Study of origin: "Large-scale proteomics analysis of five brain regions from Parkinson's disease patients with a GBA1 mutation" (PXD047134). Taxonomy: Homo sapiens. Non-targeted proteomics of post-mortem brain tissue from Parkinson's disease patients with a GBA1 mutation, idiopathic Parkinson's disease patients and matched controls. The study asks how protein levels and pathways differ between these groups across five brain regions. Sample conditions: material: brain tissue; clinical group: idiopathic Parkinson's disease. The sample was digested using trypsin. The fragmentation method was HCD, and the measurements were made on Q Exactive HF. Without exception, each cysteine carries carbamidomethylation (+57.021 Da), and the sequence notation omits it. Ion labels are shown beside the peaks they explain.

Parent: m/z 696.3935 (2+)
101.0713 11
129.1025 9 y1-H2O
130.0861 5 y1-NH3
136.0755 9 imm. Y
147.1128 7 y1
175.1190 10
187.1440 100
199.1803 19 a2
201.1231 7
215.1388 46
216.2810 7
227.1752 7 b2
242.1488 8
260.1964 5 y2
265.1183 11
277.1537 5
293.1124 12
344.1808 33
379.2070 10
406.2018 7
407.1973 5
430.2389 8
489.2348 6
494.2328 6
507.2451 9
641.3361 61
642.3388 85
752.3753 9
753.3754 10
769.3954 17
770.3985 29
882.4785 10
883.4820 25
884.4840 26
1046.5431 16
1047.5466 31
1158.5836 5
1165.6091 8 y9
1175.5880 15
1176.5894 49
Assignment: LIEENEKYILK
Posterior probability: 90%
Mods: none | Theoretical neutral mass: 1390.7708 Da | Matched intensity: 9% | Protein: Neural cell adhesion molecule 2 (NCAM2, O15394) | Organism: Homo sapiens | Order taken from the database: E3-I9
Apparently also in the isolation window: TIEYLQPNPASR/2 at m/z 694.86, with 175.1190 -> y1, 215.1388 -> b2, 344.1808 -> b3, 430.2389 -> y4, 507.2451 -> b4, 641.3361 -> y6, 769.3954 -> y7, 882.4785 -> y8